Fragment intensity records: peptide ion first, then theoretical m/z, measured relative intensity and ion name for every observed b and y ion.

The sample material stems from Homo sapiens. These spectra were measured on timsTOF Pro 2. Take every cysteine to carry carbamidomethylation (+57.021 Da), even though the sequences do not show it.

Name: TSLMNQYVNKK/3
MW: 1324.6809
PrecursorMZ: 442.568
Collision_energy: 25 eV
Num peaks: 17
189.087 69 b2
275.208 52 y2
302.171 70 b3
326.195 10 y5²⁺
389.251 36 y3
433.212 13 b4
447.246 100 y7²⁺
488.319 35 y4
512.766 55 y8²⁺
569.308 9 y9²⁺
590.295 19 b10²⁺
612.824 56 y10²⁺
651.382 19 y5
675.313 10 b6
779.441 38 y6
893.484 33 y7
1024.524 49 y8

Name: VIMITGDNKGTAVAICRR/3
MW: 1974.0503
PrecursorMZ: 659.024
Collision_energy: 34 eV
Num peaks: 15
344.200 13 b3
457.284 28 b4
473.766 72 y8²⁺
491.251 28 y3
502.277 65 y9²⁺
566.324 51 y10²⁺
623.346 57 y11²⁺
680.859 58 y12²⁺
709.370 81 y13²⁺
759.894 100 y14²⁺
816.436 43 y15²⁺
881.956 89 y16²⁺
946.525 42 y8
1003.547 86 y9
1131.641 14 y10

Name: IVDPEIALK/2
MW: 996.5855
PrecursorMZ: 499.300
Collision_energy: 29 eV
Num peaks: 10
260.197 24 y2
328.187 6 b3
331.234 79 y3
425.239 9 b4
444.318 27 y4
573.361 35 y5
670.413 59 y6
738.403 7 b7
785.440 100 y7
884.509 15 y8

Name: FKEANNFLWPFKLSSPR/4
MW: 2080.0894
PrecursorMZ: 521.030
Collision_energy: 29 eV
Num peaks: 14
272.172 42 y2
359.204 33 y3
417.745 63 y7²⁺
446.236 58 y4
466.272 87 y8²⁺
559.311 100 y9²⁺
559.320 48 y5
590.293 79 b5
687.415 79 y6
704.336 39 b6
834.483 63 y7
851.405 33 b7
931.536 61 y8
964.489 15 b8

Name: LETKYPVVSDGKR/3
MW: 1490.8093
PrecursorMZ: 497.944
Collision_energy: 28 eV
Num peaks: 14
243.134 37 b2
331.185 44 y6²⁺
344.182 35 b3
360.235 60 y3
429.246 13 y8²⁺
475.262 48 y4
562.294 100 y5
635.340 11 b5
661.363 83 y6
689.870 60 y12²⁺
732.393 38 b6
831.461 12 b7
857.484 68 y8
1020.547 24 y9

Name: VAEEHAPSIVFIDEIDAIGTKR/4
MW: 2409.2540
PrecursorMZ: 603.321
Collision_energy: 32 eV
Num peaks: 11
461.283 97 y4
566.257 34 b5
574.367 72 y5
637.294 77 b6
645.404 69 y6
689.372 51 y12²⁺
760.431 56 y7
821.379 100 b8
873.515 85 y8
1033.531 33 b10
1118.578 41 b21²⁺